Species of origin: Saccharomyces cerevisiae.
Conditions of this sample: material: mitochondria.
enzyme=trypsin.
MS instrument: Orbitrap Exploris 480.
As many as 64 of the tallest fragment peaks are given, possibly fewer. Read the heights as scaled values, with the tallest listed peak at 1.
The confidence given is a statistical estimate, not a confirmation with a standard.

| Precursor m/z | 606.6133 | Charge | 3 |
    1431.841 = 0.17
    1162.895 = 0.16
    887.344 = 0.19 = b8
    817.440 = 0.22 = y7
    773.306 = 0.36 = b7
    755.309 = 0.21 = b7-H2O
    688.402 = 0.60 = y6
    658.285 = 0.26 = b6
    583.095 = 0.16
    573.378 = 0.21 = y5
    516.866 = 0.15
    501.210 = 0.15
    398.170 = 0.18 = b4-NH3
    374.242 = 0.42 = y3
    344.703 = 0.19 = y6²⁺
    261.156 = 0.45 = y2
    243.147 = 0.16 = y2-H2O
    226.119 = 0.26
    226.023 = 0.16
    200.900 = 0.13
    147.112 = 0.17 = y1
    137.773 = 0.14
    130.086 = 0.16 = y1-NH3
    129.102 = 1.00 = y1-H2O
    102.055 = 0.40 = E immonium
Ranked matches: {"(fo)-SGNKNEDNNEDAKLNK": 0.90}
Modified residues: formylation on the N-terminus
Elemental formula: C71H116N24O32
Backbone bonds with an ion: 9 of 15
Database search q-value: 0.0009
From protein: Mitochondrial inner membrane m-AAA protease component YTA12 (YTA12, P40341)
Position in protein: 47-62
Order not fixed by the main ion series: S1-E6, A12-K13